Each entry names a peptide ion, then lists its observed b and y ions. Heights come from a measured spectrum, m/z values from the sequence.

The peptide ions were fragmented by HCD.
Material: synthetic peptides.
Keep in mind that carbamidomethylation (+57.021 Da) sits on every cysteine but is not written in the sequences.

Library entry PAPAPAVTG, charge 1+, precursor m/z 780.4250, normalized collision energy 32
169.097 (67) <b2>
177.087 (3) <y2>
266.150 (29) <b3>
276.155 (9) <y3>
337.187 (99) <b4>
434.240 (5) <b5>
444.245 (100) <y5>
505.277 (17) <b6>
515.282 (6) <y6>
604.345 (15) <b7>
612.335 (52) <y7>
683.372 (7) <y8>

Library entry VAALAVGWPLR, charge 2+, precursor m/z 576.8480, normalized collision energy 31
171.113 (37) <b2>
175.119 (14) <y1>
242.150 (69) <b3>
355.234 (19) <b4>
364.216 (5) <y6(2+)>
385.256 (29) <y3>
426.271 (30) <b5>
456.277 (2) <y8(2+)>
525.340 (3) <b6>
571.335 (27) <y4>
628.357 (100) <y5>
727.425 (79) <y6>
798.462 (77) <y7>
911.546 (31) <y8>
982.583 (42) <y9>

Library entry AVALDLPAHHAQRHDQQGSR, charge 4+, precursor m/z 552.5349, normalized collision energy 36
171.113 (27) <b2>
175.119 (7) <y1>
242.150 (12) <b3>
319.172 (4) <y3>
440.549 (2) <y11(3+)>
486.235 (14) <y12(3+)>
509.914 (5) <y13(3+)>
542.265 (48) <y14(3+)>
556.271 (3) <y9(2+)>
575.290 (20) <y5>
579.960 (17) <y15(3+)>
591.790 (16) <y10(2+)>
618.302 (8) <y16(3+)>
655.997 (3) <y17(3+)>
660.319 (30) <y11(2+)>
679.676 (3) <y18(3+)>
690.317 (4) <y6>
728.849 (15) <y12(2+)>
764.367 (17) <y13(2+)>
812.894 (100) <y14(2+)>
827.375 (5) <y7>
869.436 (13) <y15(2+)>
926.949 (19) <y16(2+)>

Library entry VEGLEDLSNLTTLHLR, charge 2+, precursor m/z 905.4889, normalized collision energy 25
175.119 (19) <y1>
229.118 (12) <b2>
286.140 (21) <b3>
288.203 (13) <y2>
399.224 (9) <b4>
425.262 (34) <y3>
528.266 (12) <b5>
538.346 (25) <y4>
639.394 (28) <y5>
641.859 (6) <y11(2+)>
643.293 (18) <b6>
706.381 (23) <y12(2+)>
740.441 (49) <y6>
756.377 (15) <b7>
762.923 (9) <y13(2+)>
791.433 (87) <y14(2+)>
853.525 (15) <y7>
855.955 (20) <y15(2+)>
957.452 (7) <b9>
967.568 (33) <y8>
1054.600 (100) <y9>
1070.536 (14) <b10>
1167.684 (34) <y10>
1282.711 (53) <y11>
1411.754 (35) <y12>
1522.775 (11) <b14>
1581.859 (8) <y14>
1635.859 (9) <b15>

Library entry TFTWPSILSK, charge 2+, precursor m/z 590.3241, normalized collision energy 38
147.113 (9) <y1>
234.145 (23) <y2>
249.123 (41) <b2>
322.703 (4) <y6(2+)>
347.229 (27) <y3>
350.171 (11) <b3>
460.313 (8) <y4>
547.345 (9) <y5>
644.398 (100) <y6>
830.477 (16) <y7>
931.525 (15) <y8>

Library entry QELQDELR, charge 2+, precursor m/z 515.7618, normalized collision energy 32
175.119 (31) <y1>
258.108 (20) <b2>
288.203 (53) <y2>
330.669 (5) <y5(2+)>
371.193 (11) <b3>
387.211 (7) <y6(2+)>
417.246 (45) <y3>
532.273 (96) <y4>
660.331 (90) <y5>
773.415 (100) <y6>
902.458 (18) <y7>

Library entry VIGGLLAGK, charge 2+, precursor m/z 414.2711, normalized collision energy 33
147.113 (9) <y1>
204.134 (24) <y2>
213.160 (13) <b2>
251.173 (1) <y5(2+)>
275.171 (47) <y3>
388.255 (20) <y4>
501.340 (3) <y5>
558.361 (7) <y6>
615.382 (100) <y7>
728.466 (16) <y8>

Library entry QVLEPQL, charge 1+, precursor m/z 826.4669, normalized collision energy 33
228.134 (19) <b2>
260.160 (13) <y2>
341.218 (13) <b3>
357.213 (100) <y3>
470.261 (10) <b4>
486.256 (2) <y4>

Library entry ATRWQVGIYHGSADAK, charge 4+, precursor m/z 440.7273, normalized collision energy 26
147.113 (17) <y1>
173.092 (7) <b2>
218.150 (93) <y2>
258.140 (5) <b4(2+)>
322.169 (17) <b5(2+)>
329.193 (9) <b3>
333.177 (1) <y3>
343.167 (17) <y7(2+)>
371.703 (2) <b6(2+)>
373.193 (2) <y11(3+)>
400.214 (1) <b7(2+)>
424.698 (36) <y8(2+)>
481.241 (9) <y9(2+)>
491.246 (4) <y5>
509.751 (100) <y10(2+)>
514.920 (1) <b14(3+)>
515.273 (13) <b4>
529.939 (22) <y14(3+)>
538.599 (4) <b15(3+)>
548.267 (42) <y6>
559.285 (35) <y11(2+)>
563.622 (49) <y15(3+)>
643.331 (60) <b5>
685.326 (25) <y7>
771.876 (5) <b14(2+)>
799.421 (4) <b7>
848.390 (15) <y8>
1018.495 (2) <y10>

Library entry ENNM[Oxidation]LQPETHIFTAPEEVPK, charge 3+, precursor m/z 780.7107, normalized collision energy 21
244.093 (2) <b2>
244.166 (5) <y2>
349.690 (1) <y6(2+)>
505.171 (2) <b4>
618.255 (3) <b5>
634.338 (2) <y11(2+)>
662.304 (2) <b11(2+)>
684.862 (3) <y12(2+)>
698.372 (6) <y6>
746.314 (6) <b6>
797.909 (100) <y14(2+)>
861.938 (12) <y15(2+)>
870.457 (5) <y8>
918.481 (10) <y16(2+)>
991.998 (3) <y17(2+)>
1017.525 (5) <y9>
1049.020 (4) <y18(2+)>

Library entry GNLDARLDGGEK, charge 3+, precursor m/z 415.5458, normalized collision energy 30
147.113 (21) <y1>
172.072 (24) <b2>
276.155 (3) <y2>
333.177 (3) <y3>
387.709 (6) <y7(2+)>
390.198 (22) <y4>
423.227 (100) <y8(2+)>
480.741 (57) <y9(2+)>
505.225 (6) <y5>
537.283 (32) <y10(2+)>
618.309 (5) <y6>
960.474 (2) <y9>